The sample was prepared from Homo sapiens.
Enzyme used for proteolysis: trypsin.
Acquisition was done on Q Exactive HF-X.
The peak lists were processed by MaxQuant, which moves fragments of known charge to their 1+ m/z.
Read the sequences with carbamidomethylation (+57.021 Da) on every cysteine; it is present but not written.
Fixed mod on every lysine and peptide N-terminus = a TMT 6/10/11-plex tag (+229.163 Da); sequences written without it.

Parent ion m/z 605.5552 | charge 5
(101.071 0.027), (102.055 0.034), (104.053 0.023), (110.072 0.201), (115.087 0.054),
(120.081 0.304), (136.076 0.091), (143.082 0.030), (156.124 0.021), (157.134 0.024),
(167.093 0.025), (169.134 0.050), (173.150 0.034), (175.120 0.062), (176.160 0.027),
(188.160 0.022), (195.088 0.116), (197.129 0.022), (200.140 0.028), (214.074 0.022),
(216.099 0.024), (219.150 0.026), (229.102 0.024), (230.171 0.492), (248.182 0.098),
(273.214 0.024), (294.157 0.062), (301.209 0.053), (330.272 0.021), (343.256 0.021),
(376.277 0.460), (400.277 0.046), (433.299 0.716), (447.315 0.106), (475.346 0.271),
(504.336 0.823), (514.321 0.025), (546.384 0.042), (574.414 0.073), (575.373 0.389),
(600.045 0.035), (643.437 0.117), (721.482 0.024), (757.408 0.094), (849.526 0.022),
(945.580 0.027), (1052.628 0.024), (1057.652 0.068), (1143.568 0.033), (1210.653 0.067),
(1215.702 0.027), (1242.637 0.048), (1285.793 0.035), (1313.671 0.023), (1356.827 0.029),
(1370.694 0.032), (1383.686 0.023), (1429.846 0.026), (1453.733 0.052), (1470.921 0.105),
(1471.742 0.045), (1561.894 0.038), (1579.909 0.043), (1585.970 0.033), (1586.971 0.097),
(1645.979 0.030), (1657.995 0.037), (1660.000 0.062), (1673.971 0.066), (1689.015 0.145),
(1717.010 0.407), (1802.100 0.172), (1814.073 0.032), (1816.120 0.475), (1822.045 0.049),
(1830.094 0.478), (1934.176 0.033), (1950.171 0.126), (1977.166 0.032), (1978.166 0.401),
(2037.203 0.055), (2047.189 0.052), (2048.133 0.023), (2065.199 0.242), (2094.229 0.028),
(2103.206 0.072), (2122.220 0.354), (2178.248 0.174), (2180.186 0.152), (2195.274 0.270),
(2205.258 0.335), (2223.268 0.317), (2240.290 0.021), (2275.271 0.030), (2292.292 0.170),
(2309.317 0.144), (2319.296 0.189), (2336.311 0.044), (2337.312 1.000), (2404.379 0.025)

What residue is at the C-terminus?
Residue: lysine (K).

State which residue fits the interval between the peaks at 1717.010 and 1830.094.
Gap of 113.084 observed, consistent with residue mass 113.084 for leucine or isoleucine (L/I).

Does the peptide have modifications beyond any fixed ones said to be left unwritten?
The answer is no.

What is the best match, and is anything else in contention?
AVNQDKKNMLFSGTNIAAGK 0.99

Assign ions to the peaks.
imm. Q	101.07
imm. M	104.05
imm. F	120.08
tag ion	230.17
a1	273.21
b1	301.21
y1	376.28
b2	400.28
y2	433.30
y3	504.34
b3	514.32
y4	575.37
b5	757.41
b8	1585.97
a9	1689.02
b9	1717.01
a10	1802.10
b10	1830.09
b11	1977.17
b13-H2O	2103.21
b14-NH3	2205.26
b15-NH3	2319.30
b15	2336.31